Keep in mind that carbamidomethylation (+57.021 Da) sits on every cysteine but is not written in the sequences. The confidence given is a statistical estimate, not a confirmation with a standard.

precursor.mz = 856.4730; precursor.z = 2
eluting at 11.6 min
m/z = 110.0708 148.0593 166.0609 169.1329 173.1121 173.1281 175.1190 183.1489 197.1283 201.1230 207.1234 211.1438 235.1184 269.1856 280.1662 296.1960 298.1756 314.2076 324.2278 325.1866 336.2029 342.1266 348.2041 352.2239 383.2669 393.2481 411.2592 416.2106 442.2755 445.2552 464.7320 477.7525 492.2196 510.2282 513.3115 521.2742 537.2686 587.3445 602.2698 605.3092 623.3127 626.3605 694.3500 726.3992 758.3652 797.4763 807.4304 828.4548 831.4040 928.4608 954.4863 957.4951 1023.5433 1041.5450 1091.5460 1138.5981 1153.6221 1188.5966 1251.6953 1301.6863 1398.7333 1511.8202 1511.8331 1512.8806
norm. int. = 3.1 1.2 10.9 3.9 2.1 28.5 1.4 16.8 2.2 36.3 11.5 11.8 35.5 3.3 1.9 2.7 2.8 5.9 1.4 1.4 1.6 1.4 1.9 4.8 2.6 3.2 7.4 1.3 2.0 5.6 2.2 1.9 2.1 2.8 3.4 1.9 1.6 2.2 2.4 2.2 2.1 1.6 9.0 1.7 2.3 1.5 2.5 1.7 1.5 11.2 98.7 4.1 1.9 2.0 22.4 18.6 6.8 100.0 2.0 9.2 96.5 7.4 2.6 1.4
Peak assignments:
y10	1188.5966
y8	954.4863
y12	1398.7333
b2	201.1230
int. PH	235.1184
a2	173.1281
y9	1091.5460
int. IP-CO	183.1489
int. IP	211.1438
int. PH-CO	207.1234
y11	1301.6863
int. PVRPED	694.3500
y13	1511.8202
b4	411.2592
b3	314.2076
int. PLPH	445.2552
int. PV-CO	169.1329
b4-H2O	393.2481
immonium H	110.0708
b3-H2O	296.1960
a4	383.2669
y5	602.2698
y6	758.3652
int. PV	197.1283
int. LPH	348.2041
b13++	726.3992
y9-H2O++	537.2686
int. PED	342.1266
int. IIP	324.2278
y1	148.0593
First choice: SIIPLPHPVRPEDIE (prob. 0.99)
Elemental formula: C78H126N20O23; Mass error: +0.6 ppm; Matched intensity: 82%; Bonds covered: 10 of 14; Order not shown by the fragments: S1-I2, P8-V9, P11-D13

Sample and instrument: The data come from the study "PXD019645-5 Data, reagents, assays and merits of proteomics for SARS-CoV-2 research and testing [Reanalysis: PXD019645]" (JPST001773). Protease for the digest: trypsin. Which instrument? Orbitrap Fusion Lumos.